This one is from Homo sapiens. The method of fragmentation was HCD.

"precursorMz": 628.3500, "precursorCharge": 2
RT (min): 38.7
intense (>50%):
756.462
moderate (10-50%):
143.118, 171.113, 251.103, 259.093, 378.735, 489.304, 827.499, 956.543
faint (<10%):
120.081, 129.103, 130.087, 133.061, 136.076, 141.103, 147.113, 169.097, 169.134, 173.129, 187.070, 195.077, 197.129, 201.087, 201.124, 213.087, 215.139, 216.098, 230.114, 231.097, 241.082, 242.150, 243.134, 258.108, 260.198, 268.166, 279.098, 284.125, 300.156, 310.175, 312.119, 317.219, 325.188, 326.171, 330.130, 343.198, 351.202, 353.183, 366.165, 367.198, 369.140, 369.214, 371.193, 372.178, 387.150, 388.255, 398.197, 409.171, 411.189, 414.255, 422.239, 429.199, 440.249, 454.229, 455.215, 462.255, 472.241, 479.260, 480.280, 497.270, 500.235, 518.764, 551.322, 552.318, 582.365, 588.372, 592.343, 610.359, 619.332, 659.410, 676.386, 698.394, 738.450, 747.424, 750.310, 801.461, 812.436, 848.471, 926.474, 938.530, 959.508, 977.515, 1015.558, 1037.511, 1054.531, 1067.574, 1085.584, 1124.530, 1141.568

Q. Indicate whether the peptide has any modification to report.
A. None to report.

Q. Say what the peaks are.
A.
mz,ion
147.113,y1
260.198,y2
317.219,y3
388.255,y4
489.304,y5
588.372,y6
659.410,y7
756.462,y8
378.735,y8++
827.499,y9
414.255,y9++
956.543,y10
1085.584,y11
171.113,b2
300.156,b3
429.199,b4
500.235,b5
129.103,y1-H2O
130.087,y1-NH3
738.450,y8-H2O
938.530,y10-H2O
1067.574,y11-H2O
411.189,b4-H2O
143.118,a2
472.241,a5
141.103,AP-CO internal
169.097,AP internal
173.129,VT-CO internal
201.087,EA internal
201.124,VT internal
215.139,LE-CO internal
230.114,TAG internal
231.097,EE-CO internal
241.082,EE-H2O internal
242.150,AGL internal
243.134,LE internal
259.093,EE internal
268.166,PAV internal
312.119,EEA-H2O internal
330.130,EEA internal
343.198,AVTA internal
369.214,PAVT internal
372.178,LEE internal
440.249,PAVTA internal
497.270,PAVTAG internal

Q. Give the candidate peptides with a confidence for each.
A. GLEEAPAVTAGLK
Probability: 99%

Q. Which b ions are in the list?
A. b2, b3, b4 and b5.

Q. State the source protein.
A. Tumor necrosis factor ligand superfamily member 13B (TNFSF13B, Q9Y275), residues 101 to 113.

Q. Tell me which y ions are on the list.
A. y1, y2, y3, y4, y5, y6, y7, y8, y9, y10 and y11.

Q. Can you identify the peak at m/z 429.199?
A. Identity of m/z 429.199: b4 - the first 4 residues (GLEE), charge 1+.